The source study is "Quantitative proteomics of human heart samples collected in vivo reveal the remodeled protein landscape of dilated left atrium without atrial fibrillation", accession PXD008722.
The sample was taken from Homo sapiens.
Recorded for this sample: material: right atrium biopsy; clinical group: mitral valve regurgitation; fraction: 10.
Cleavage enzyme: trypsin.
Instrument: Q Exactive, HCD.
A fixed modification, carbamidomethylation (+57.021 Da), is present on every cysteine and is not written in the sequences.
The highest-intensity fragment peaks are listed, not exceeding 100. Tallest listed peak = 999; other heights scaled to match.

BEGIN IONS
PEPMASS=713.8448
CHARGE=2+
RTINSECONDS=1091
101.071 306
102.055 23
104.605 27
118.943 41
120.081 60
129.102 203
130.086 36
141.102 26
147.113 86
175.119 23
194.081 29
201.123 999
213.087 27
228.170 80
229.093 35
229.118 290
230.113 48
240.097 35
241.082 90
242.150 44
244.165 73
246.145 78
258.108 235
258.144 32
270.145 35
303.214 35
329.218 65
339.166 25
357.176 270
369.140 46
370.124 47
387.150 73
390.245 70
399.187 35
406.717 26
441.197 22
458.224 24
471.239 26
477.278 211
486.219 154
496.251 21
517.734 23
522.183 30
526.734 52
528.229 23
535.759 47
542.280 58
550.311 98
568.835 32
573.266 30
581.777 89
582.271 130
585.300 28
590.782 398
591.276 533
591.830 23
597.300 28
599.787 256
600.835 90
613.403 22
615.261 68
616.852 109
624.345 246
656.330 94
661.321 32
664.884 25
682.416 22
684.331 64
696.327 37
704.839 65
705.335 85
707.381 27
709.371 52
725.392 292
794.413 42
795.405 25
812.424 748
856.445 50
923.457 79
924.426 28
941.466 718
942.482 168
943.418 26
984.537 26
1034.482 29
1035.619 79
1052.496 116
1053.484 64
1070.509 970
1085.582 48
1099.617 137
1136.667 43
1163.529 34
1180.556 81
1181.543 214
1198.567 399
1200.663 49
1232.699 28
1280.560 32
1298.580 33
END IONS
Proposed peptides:
#1 DIQEESTFSSRK | secure
Mods: none; Molecular formula: C59H95N17O24; Precursor error: +1.0 ppm; Explained intensity: 77%; Cleavages seen: 11 of 11; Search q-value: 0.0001; Source protein: Leucine-rich PPR motif-containing protein, mitochondrial (LRPPRC, P42704); Residues: 67-78
Annotation:
147.113 y1
303.214 y2
390.245 y3
477.278 y4
624.345 y5
725.392 y6
812.424 y7
406.717 y7++
941.466 y8
471.239 y8++
1070.509 y9
535.759 y9++
1198.567 y10
599.787 y10++
656.330 y11++
229.118 b2
357.176 b3
486.219 b4
615.261 b5
129.102 y1-H2O
130.086 y1-NH3
707.381 y6-H2O
794.413 y7-H2O
795.405 y7-NH3
923.457 y8-H2O
1052.496 y9-H2O
1053.484 y9-NH3
1180.556 y10-H2O
1181.543 y10-NH3
590.782 y10-H2O++
591.276 y10-NH3++
339.166 b3-H2O
201.123 a2
458.224 a4
704.839 precursor-H2O++
705.335 precursor-NH3++
230.113 QE-CO internal
240.097 QE-H2O internal
242.150 IQ internal
258.108 QE internal
369.140 QEE-H2O internal
387.150 QEE internal
101.071 imm(Q)
102.055 imm(E)
120.081 imm(F)
Looks chimeric with: VKTPEM[Oxidation]IIQKPK (2+), giving b2 228.170, y2 244.165, b3 329.218, y5 613.403, y9 1099.617, y10 1200.663